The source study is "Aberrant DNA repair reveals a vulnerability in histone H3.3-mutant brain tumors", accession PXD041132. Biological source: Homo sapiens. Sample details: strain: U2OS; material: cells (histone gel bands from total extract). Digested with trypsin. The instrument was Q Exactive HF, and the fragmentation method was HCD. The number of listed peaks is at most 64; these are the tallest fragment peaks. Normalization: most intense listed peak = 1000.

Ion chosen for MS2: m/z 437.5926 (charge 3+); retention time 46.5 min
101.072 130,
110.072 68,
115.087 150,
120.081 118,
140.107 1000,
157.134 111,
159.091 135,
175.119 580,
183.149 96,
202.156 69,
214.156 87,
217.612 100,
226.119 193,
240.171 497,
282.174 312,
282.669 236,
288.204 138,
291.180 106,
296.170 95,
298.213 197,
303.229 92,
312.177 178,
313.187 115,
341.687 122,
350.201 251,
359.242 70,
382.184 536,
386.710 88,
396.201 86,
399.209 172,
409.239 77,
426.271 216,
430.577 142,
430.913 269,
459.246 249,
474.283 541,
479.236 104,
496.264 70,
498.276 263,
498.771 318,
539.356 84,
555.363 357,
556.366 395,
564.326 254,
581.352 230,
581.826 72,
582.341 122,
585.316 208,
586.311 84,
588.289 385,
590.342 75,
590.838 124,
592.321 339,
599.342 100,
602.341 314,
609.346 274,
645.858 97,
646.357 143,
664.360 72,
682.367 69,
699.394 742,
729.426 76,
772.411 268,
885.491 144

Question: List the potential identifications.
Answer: LK(prop)QIK(prop)EFHR, probability 0.90

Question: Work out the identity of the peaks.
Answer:
175.12 → y1+
312.18 → y2+
459.25 → y3+
588.29 → y4+
772.41 → y5+
386.71 → y5++
885.49 → y6+
599.34 → y8++
298.21 → b2+
426.27 → b3+
539.36 → b4+
498.28 → y7-H2O++
498.77 → y7-NH3++
590.34 → y8-H2O++
101.07 → Imm-Q
110.07 → Imm-H
120.08 → Imm-F

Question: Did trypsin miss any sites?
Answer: None were missed.

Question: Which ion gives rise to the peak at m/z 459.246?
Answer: m/z 459.246 corresponds to y3+, i.e. the last 3 residues (FHR), charge 1+.